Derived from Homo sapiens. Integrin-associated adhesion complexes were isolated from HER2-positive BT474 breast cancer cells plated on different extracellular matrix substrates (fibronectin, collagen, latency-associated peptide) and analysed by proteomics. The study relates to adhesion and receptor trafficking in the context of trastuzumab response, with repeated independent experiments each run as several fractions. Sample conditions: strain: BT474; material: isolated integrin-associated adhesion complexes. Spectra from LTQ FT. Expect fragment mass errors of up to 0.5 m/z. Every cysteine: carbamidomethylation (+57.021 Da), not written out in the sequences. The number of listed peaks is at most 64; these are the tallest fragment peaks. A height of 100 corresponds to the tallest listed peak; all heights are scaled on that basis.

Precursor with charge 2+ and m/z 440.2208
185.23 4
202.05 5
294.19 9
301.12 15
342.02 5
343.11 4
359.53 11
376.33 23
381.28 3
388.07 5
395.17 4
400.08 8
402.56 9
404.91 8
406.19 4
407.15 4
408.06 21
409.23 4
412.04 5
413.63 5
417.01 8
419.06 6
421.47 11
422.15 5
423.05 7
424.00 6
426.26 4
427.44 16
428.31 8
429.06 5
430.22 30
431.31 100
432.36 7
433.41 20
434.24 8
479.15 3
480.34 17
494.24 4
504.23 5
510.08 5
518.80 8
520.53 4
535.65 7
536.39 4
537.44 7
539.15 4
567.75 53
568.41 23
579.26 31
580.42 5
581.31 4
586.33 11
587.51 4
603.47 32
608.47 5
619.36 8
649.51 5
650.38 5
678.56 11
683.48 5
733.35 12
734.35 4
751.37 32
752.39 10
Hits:
1) QTAREM(ox)K | very strong
Modified residues: oxidation on M6; Molecular formula: C34H62N12O13S; Calculated monoisotopic mass: 878.4280 Da; Precursor mass error: -1.1 ppm; Bond coverage: 5 of 6; From protein: Troponin T, fast skeletal muscle (TNNT3, P45378); Residues: 180-186; Taxon: Homo sapiens
Assignments: y2 (294.19) | y4 (579.26) | y5 (650.38) | y6 (751.37) | y6++ (376.33) | b3 (301.12) | b5 (586.33) | b6 (733.35) | y3-NH3 (406.19) | a2 (202.05) | precursor-H2O++ (431.31) | y4 M+1 (580.42) | b5 M+1 (587.51) | y6 M+1 (752.39)